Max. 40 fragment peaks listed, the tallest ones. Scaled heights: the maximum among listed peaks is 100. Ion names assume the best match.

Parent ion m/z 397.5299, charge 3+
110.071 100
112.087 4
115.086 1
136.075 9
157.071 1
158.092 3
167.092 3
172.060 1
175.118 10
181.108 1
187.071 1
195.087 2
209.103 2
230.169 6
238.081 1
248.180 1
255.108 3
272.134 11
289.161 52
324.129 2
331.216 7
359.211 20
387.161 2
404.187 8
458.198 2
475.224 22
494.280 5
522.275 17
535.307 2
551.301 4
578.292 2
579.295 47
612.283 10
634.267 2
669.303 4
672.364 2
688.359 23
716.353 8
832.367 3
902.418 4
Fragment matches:
175.12 → y1+ +R
289.16 → y2+ +N
404.19 → y3+ +D
475.22 → y4+ +A
612.28 → y5+ +H
669.30 → y6+ +G
832.37 → y7+ +Y
359.21 → b1+ +[+229.1629]-E
522.28 → b2+ +Y
579.30 → b3+ +G
716.35 → b4+ +H
902.42 → b6+ +AD
158.09 → y1-NH3+
272.13 → y2-NH3+
387.16 → y3-NH3+
458.20 → y4-NH3+
331.22 → a1+
494.28 → a2+
551.30 → a3+
688.36 → a4+
167.09 → internal-GH-CO
181.11 → internal-HA-CO
187.07 → internal-AD
195.09 → internal-GH
209.10 → internal-HA
324.13 → internal-HAD
110.07 → imm. H
112.09 → imm. R-NH3
136.08 → imm. Y
230.17 → intact tag
Peptide: [+229.1629]-EYGHADNR
Conf.: near certain
Monoisotopic mass: 1189.5679 Da
Precursor mass error: -0.0 ppm
Cleavages seen: 7 of 7
Protein's organism: Nematostella vectensis
Order not fixed by the main ion series: none

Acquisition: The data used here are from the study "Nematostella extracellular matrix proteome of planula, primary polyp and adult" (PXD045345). The sample was obtained from Nematostella vectensis. The sample: material: decellularized mesoglea (extracellular matrix). The protease used was trypsin. Instrument used: Q Exactive.